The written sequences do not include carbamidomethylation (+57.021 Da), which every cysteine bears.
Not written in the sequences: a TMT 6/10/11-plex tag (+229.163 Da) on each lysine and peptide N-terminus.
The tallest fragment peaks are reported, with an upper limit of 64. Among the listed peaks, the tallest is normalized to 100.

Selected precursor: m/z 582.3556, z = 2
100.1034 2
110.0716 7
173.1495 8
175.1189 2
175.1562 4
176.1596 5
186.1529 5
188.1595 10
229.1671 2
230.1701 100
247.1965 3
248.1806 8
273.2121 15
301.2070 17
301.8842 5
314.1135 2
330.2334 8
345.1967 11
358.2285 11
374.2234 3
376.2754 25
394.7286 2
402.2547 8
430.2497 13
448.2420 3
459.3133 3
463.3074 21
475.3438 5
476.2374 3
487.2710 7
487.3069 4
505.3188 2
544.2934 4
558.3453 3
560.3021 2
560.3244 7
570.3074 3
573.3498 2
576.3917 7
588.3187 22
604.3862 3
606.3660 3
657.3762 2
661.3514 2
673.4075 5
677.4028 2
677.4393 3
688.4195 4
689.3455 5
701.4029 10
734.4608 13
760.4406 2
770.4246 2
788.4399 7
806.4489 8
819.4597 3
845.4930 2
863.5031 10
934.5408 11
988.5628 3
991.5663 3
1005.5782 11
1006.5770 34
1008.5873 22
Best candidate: SGLATEK
ID confidence: highly likely, 90%
Mods: only the fixed ones | Formula: C45[13C]8H92N10[15N]2O16 | Calculated monoisotopic mass: 1162.6963 Da | Precursor mass error: +0.3 ppm | Backbone bonds with an ion: 5 of 6 | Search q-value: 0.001 | Protein: Cytoskeleton-associated protein 5 (Ckap5, A2AGT5) | Species: Mus musculus | Observed mass: 1162.697 Da
Matched peaks:
100.1034 2 none
110.0716 7 none
173.1495 8 none
175.1189 2 none
175.1562 4 none
176.1596 5 none
186.1529 5 none
188.1595 10 none
229.1671 2 none
230.1701 100 whole tag
247.1965 3 none
248.1806 8 none
273.2121 15 none
301.2070 17 none
301.8842 5 none
314.1135 2 none
330.2334 8 none
345.1967 11 none
358.2285 11 none
374.2234 3 b2
376.2754 25 y1
394.7286 2 none
402.2547 8 none
430.2497 13 none
448.2420 3 none
459.3133 3 a3
463.3074 21 none
475.3438 5 none
476.2374 3 none
487.2710 7 none
487.3069 4 b3
505.3188 2 y2
544.2934 4 none
558.3453 3 b4
560.3021 2 none
560.3244 7 none
570.3074 3 none
573.3498 2 p-18(2+)
576.3917 7 none
588.3187 22 none
604.3862 3 none
606.3660 3 y3
657.3762 2 none
661.3514 2 none
673.4075 5 none
677.4028 2 y4
677.4393 3 none
688.4195 4 none
689.3455 5 none
701.4029 10 none
734.4608 13 none
760.4406 2 a6
770.4246 2 b6-18
788.4399 7 b6
806.4489 8 none
819.4597 3 none
845.4930 2 none
863.5031 10 none
934.5408 11 none
988.5628 3 none
991.5663 3 none
1005.5782 11 none
1006.5770 34 none
1008.5873 22 none

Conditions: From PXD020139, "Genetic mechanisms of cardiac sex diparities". The sample comes from Mus musculus. The sample: material: heart; mixed conditions: sexes and strains or genotypes in one TMT set; fraction: 3. Protein cleavage by trypsin. Acquired on Q Exactive HF with HCD.